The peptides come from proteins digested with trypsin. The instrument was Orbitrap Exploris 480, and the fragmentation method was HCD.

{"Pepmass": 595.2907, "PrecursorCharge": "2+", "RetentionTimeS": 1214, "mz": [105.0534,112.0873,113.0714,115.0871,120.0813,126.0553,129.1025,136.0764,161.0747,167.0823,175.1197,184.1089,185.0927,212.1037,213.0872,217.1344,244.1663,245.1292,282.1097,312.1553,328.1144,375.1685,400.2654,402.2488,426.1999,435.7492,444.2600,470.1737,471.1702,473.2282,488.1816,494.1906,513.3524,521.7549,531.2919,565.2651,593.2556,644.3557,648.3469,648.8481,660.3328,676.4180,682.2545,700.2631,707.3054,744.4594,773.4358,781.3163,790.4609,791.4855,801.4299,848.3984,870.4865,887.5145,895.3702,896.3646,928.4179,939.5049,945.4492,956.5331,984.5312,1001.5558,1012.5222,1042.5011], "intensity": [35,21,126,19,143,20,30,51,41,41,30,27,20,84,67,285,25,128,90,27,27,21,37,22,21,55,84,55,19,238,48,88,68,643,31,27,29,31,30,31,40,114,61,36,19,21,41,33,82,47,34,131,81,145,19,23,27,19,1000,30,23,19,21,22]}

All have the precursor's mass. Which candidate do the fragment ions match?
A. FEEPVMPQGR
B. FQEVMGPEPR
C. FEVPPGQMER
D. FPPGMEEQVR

D, FPPGMEEQVR.

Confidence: 99%
Peak identities: 945.45 is y8; 521.75 is y9^2; 217.13 is a2; 473.23 is y8^2; 120.08 is F immonium; 848.40 is y7; 245.13 is b2; 660.33 is y5; 531.29 is y4; 175.12 is y1; 928.42 is y8-17; 1042.50 is y9; 402.25 is y3; 112.09 is R-17 immonium